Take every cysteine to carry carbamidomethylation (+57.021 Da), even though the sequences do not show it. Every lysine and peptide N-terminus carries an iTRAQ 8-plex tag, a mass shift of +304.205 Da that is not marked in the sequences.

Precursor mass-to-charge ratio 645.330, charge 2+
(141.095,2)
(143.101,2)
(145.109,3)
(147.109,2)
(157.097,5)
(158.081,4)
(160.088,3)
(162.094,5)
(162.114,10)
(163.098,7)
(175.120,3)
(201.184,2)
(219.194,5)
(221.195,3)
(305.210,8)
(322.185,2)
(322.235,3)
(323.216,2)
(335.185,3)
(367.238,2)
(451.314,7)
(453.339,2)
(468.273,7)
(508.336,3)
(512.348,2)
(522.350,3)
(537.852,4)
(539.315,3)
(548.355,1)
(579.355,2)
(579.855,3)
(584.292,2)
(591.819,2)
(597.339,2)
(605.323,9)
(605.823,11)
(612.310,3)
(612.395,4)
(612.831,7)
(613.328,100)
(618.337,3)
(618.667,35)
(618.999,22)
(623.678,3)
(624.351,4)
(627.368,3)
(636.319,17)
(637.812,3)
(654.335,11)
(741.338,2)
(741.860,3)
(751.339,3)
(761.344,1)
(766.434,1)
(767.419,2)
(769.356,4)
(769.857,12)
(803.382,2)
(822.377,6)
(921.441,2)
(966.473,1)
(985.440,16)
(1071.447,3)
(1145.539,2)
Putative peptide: YADLSM[Oxidation]NR
P(correct): 90%
Elemental formula: C47[13C]7H88N15[15N]O18S
Explained intensity: 39%
Protein match: arginine--tRNA ligase (PHATRDRAFT_36013, B7G052)
Order not shown by the fragments: S5-N7
Peak labels:
precursor-CH4SO(2+)	613.328
y5	636.319
b3	654.335
intact tag	305.210
b1	468.273
y7	822.377
y1	175.120
y6	751.339
b2	539.315
b4	767.419

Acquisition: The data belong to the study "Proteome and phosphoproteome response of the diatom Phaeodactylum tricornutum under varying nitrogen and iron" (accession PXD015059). Origin (species): Phaeodactylum tricornutum. Experimental condition: material: cells. The protein sample was treated with trypsin for digestion. The experiment used LTQ Orbitrap Velos as its mass spectrometer.